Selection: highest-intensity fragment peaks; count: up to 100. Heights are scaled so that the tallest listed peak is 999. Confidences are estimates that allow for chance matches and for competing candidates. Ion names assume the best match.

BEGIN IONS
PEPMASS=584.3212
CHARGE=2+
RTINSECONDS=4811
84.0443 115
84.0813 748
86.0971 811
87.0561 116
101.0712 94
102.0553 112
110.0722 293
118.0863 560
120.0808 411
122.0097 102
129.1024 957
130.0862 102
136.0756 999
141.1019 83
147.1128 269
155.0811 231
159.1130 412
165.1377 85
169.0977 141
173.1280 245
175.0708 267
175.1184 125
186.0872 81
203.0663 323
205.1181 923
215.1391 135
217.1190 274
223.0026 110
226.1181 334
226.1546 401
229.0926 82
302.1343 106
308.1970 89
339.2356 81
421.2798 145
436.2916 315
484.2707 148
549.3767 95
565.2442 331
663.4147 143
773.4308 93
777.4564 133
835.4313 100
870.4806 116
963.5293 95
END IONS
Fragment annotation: y1 +V at 118.0863 | y2 +S at 205.1181 | b2 +KP at 226.1546 | b4 +PL at 436.2916 | b5 +L at 549.3767 | b6 +N at 663.4147 | b7 +N at 777.4564 | b9 +AD at 963.5293 | y3-H2O at 302.1343 | int PPL at 308.1970 | int PPLL at 421.2798 | immonium K-NH3 at 84.0813 | immonium L/I at 86.0971 | immonium N at 87.0561
What it could be:
#1 KPPLLNNADSV - 0.99
Formula: C51H86N14O17 | Calculated monoisotopic mass: 1166.6295 Da | Cleavages seen: 7 of 10 | Species: Homo sapiens | Precursor neutral mass: 1166.628 Da | Termini: one end was not made by the enzyme

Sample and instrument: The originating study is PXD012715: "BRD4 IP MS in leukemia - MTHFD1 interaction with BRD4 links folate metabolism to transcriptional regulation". The specimen is from Homo sapiens. Sample conditions: material: nuclear extract of leukemia cells; treatment: anti-BRD4 pull-down; extract: BRD4 immunopurification, on-bead digest. For digestion, trypsin was used. Acquired on Q Exactive with HCD.